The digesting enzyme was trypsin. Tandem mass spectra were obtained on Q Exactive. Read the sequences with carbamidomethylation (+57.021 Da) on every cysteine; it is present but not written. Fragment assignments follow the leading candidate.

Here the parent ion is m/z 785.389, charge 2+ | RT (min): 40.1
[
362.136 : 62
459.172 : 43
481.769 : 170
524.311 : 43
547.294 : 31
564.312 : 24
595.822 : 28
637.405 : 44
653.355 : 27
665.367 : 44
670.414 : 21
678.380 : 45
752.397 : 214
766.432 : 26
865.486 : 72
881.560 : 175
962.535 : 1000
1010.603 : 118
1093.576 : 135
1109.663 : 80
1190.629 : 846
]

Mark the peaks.
564.312  y4
665.367  y5 +T
752.397  y6 +S
865.486  y7 +L
962.535  y8 +P
481.769  y8^2
1093.576  y9 +M
547.294  y9^2
1190.629  y10 +P
595.822  y10^2
362.136  b3-18

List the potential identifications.
YSEPMPLSTELFR 99%